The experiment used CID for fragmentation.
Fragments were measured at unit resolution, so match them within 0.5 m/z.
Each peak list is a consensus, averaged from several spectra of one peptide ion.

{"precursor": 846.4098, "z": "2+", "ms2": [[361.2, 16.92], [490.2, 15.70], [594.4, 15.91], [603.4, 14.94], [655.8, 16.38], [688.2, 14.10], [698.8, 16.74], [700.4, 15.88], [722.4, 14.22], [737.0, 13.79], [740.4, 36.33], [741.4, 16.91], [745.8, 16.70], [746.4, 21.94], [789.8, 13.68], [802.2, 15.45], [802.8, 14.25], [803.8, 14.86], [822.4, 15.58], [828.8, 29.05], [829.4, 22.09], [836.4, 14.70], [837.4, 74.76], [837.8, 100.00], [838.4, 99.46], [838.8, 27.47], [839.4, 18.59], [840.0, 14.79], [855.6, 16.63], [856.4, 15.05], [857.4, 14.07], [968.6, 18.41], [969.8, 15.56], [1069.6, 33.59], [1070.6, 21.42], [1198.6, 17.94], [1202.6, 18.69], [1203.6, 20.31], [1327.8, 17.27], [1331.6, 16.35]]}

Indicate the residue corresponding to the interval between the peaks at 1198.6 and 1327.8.
The spacing comes out at 129.2. That corresponds to glutamate (E), residue mass 129.0.

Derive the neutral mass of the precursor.
A neutral mass of 1690.805 Da follows from (m/z − 1.00728) × 2.

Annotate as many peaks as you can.
361.2 (y3); 490.2 (y4); 603.4 (y5); 722.4 (y6-18); 740.4 (y6); 741.4 (y6 M+1); 837.8 (prec-18^2+); 855.6 (y7); 968.6 (y8); 1069.6 (y9); 1070.6 (y9 M+1); 1198.6 (y10); 1202.6 (b10); 1327.8 (y11); 1331.6 (b11)

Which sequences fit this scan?
NSYEETLDHLETIK
Match probability: 99%

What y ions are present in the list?
y3, y4, y5, y6, y7, y8, y9, y10 and y11.

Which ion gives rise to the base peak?
m/z 837.8, ion prec-18^2+, the whole peptide after loss of water.

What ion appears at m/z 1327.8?
m/z: 1327.8 | Ion: y11 | Description: the last 11 residues (EETLDHLETIK), charge 1+

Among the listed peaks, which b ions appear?
b10 and b11.